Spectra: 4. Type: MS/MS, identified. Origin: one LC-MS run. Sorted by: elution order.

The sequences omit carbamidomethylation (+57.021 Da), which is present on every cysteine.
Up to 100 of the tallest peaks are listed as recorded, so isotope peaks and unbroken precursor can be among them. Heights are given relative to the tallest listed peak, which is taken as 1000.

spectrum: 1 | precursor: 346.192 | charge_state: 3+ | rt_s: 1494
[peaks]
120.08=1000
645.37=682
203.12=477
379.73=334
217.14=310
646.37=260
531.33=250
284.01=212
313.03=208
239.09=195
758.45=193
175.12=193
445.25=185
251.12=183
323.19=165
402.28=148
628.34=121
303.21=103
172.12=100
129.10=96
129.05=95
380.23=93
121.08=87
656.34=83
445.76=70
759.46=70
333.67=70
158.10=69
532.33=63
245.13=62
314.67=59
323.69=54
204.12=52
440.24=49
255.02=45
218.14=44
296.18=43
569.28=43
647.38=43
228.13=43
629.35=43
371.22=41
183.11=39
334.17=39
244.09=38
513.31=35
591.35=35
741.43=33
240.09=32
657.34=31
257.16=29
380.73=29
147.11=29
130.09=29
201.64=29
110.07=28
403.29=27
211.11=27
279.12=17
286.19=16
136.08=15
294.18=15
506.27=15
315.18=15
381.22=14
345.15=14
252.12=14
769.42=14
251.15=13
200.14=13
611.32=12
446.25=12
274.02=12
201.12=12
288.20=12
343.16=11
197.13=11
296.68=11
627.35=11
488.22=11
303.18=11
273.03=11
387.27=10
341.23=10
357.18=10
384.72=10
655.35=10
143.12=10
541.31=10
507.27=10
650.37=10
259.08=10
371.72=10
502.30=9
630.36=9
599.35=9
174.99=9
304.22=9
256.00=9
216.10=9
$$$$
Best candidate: FMLNEVKR (99%)
Bonds covered: 7 of 7
Observed mass: 1035.554 Da
Residues whose order the peaks leave open: none
Fragment assignments:
120.08 → imm F
121.08 → imm F 13C
175.12 → y1
200.14 → int(LN-CO)
201.64 → y3++
216.10 → int(NE-CO)
217.14 → int(ML-CO)
218.14 → int(ML-CO) 13C
228.13 → int(LN)
244.09 → int(NE)
245.13 → int(ML)
251.12 → a2
252.12 → a2 13C
257.16 → y4-H2O++
279.12 → b2
286.19 → y2-NH3
303.21 → y2
304.22 → y2 13C
314.67 → y5-NH3++
315.18 → y5-NH3++ 13C
323.19 → y5++
323.69 → y5++ 13C
343.16 → int(NEV)
357.18 → int(LNE)
371.22 → y6-NH3++
371.72 → y6-NH3++ 13C
379.73 → y6++
380.23 → y6++ 13C
380.73 → y6++ 13C2
402.28 → y3
403.29 → y3 13C
445.25 → y7++
445.76 → y7++ 13C
488.22 → int(MLNE)
513.31 → y4-H2O
531.33 → y4
532.33 → y4 13C
628.34 → y5-NH3
629.35 → y5-NH3 13C
645.37 → y5
646.37 → y5 13C
647.38 → y5 13C2
741.43 → y6-NH3
758.45 → y6
759.46 → y6 13C

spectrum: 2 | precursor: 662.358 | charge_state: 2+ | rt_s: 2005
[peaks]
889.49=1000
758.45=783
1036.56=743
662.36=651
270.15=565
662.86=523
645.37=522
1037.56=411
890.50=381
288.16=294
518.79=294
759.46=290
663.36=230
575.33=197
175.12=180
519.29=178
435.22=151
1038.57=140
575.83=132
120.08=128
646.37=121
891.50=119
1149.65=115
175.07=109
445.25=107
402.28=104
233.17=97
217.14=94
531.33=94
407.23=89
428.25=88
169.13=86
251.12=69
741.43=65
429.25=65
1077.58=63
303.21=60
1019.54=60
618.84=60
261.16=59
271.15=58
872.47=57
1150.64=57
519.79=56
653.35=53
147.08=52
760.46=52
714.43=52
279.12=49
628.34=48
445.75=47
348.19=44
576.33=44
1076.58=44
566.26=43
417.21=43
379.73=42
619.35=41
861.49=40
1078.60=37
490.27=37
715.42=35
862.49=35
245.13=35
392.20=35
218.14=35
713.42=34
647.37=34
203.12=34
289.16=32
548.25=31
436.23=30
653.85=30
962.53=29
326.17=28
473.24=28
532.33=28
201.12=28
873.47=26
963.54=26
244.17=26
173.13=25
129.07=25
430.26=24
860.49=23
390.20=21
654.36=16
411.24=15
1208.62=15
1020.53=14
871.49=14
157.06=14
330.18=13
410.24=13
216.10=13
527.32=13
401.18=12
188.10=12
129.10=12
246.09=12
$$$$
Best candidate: SSLFMLNEVKR (99%)
Bonds covered: 10 of 10
Observed mass: 1322.701 Da
Residues whose order the peaks leave open: none
Fragment assignments:
120.08 → imm F
147.08 → a2
157.06 → b2-H2O
173.13 → int(SL-CO)
175.07 → b2
175.12 → y1
201.12 → int(SL)
217.14 → int(ML-CO)
218.14 → int(ML-CO) 13C
233.17 → int(LF-CO)
245.13 → int(ML)
251.12 → int(FM-CO)
261.16 → int(LF)
270.15 → b3-H2O
271.15 → b3-H2O 13C
279.12 → int(FM)
288.16 → b3
289.16 → b3 13C
303.21 → y2
330.18 → int(SLF-H2O)
348.19 → int(SLF)
379.73 → y6++
392.20 → int(LFM)
402.28 → y3
407.23 → a4
417.21 → b4-H2O
435.22 → b4
436.23 → b4 13C
445.25 → y7++
445.75 → y7++ 13C
518.79 → y8++
519.29 → y8++ 13C
519.79 → y8++ 13C2
531.33 → y4
532.33 → y4 13C
548.25 → b5-H2O
566.26 → b5
575.33 → y9++
575.83 → y9++ 13C
576.33 → y9++ 13C2
618.84 → y10++
619.35 → y10++ 13C
628.34 → y5-NH3
645.37 → y5
646.37 → y5 13C
647.37 → y5 13C2
653.35 → precursor-H2O++
653.85 → precursor-H2O++ 13C
654.36 → precursor-H2O++ 13C2
662.36 → precursor++
662.86 → precursor++ 13C
663.36 → precursor++ 13C2
741.43 → y6-NH3
758.45 → y6
759.46 → y6 13C
760.46 → y6 13C2
871.49 → y7-H2O
872.47 → y7-NH3
873.47 → y7-NH3 13C
889.49 → y7
890.50 → y7 13C
891.50 → y7 13C2
1019.54 → y8-NH3
1020.53 → y8-NH3 13C
1036.56 → y8
1037.56 → y8 13C
1038.57 → y8 13C2
1149.65 → y9
1150.64 → y9 13C

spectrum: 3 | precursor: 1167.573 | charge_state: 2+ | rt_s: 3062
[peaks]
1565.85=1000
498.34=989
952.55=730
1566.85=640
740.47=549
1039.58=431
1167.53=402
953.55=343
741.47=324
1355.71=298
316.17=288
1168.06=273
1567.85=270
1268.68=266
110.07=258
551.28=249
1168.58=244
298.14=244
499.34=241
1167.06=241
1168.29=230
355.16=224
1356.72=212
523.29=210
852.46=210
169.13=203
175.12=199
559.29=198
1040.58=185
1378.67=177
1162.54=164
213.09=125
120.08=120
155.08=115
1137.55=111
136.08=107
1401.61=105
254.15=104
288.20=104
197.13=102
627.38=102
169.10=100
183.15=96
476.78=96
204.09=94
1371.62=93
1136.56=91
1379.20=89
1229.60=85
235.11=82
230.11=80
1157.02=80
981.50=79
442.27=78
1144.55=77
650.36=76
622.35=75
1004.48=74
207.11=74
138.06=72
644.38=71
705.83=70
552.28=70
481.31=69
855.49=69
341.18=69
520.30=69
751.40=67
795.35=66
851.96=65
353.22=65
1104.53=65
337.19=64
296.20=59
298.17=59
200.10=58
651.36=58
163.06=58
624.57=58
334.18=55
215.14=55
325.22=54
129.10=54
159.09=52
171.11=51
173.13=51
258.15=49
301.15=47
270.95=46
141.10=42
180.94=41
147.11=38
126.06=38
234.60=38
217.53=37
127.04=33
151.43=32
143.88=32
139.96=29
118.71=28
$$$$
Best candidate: (ac)-CLGCVHPISTQSPDLEPILR (90%)
Bonds covered: 13 of 19
Observed mass: 2333.131 Da
Residues whose order the peaks leave open: C1-G3, C4-V5, P7-I8, T10-Q11, P17-I18
Fragment assignments:
110.07 → imm H
171.11 → int(LG)
175.12 → y1
213.09 → int(PD)
230.11 → int(TQ)
288.20 → y2
298.17 → int(PIS)
481.31 → y4-NH3
498.34 → y4
499.34 → y4 13C
627.38 → y5
740.47 → y6
741.47 → y6 13C
851.96 → y15++
855.49 → y7
952.55 → y8
953.55 → y8 13C
981.50 → y17++
1039.58 → y9
1040.58 → y9 13C
1268.68 → y11
1355.71 → y12
1356.72 → y12 13C
1565.85 → y14
1566.85 → y14 13C
1567.85 → y14 13C2

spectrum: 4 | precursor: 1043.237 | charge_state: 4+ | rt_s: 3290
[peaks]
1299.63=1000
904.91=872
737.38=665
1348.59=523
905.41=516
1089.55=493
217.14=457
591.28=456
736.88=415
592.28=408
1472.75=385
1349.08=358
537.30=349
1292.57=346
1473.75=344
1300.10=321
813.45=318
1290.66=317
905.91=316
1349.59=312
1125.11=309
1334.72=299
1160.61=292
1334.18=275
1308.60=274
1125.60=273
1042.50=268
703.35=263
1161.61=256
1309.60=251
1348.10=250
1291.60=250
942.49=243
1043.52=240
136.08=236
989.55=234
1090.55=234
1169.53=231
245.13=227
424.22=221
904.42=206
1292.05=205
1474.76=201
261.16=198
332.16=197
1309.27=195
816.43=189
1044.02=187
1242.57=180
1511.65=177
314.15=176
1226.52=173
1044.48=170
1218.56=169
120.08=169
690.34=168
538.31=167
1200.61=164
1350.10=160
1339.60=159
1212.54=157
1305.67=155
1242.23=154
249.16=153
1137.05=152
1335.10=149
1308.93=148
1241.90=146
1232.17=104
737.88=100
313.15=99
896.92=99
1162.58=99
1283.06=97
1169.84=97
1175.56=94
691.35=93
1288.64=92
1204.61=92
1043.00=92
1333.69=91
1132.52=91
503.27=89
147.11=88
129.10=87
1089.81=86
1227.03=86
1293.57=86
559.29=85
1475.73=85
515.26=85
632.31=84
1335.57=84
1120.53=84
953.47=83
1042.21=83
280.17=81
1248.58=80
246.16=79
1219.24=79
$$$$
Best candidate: (ac)-LSLAEQQLVDCAQDFNNHGCQGGLPSQAFEYILYNK (90%)
Bonds covered: 12 of 35
Observed mass: 4168.919 Da
Residues whose order the peaks leave open: L1-A4, E5-C11, A12-L24, P25-S26, Y31-I32
Fragment assignments:
120.08 → imm F
129.10 → y1-H2O
136.08 → imm Y
147.11 → y1
261.16 → y2
313.15 → int(PSQ)
424.22 → y3
537.30 → y4
538.31 → y4 13C
736.88 → y12++
737.38 → y12++ 13C
737.88 → y12++ 13C2
813.45 → y6
942.49 → y7
1089.55 → y8
1160.61 → y9
1161.61 → y9 13C
1248.58 → y32+++
1288.64 → y10
1299.63 → b11
1472.75 → y12
1473.75 → y12 13C
1474.76 → y12 13C2

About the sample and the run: The sample originates from Homo sapiens. How were the ions fragmented? By HCD.